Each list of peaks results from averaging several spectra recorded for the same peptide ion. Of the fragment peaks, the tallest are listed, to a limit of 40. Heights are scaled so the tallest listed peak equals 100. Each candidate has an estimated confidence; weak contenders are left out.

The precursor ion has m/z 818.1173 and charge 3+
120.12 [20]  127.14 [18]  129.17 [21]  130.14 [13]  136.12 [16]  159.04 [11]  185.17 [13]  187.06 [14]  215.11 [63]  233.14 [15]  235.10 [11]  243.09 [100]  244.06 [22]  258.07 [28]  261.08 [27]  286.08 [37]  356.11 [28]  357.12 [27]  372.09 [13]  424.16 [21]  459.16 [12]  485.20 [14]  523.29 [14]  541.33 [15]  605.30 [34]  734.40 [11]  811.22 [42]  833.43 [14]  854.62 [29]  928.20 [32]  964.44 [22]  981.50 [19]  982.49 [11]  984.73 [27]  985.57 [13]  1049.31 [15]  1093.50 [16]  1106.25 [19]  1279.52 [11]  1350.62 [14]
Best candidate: LELELFSPSLVDKPYVVVYNK, 99%
Elemental formula: C117H182N24O33; Monoisotopic mass: 2451.3301 Da; Explained intensity: 59%; Bonds covered: 10 of 20
Interpreted peaks: y2+ = 261.08 | y3+ = 424.16 | y4+ = 523.29 | y8+ = 981.50 | y14++ = 811.22 | y15++ = 854.62 | y16++ = 928.20 | y17++ = 984.73 | y18++ = 1049.31 | b2+ = 243.09 | b3+ = 356.11 | b4+ = 485.20 | y5-NH3+ = 605.30 | y8-NH3+ = 964.44 | a2+ = 215.11 | Imm-F = 120.12 | Imm-Y = 136.12 | y8+ isotope = 982.49

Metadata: Organism: Zea mays. Fragmented using HCD. Expect fragment mass errors of up to 0.5 m/z.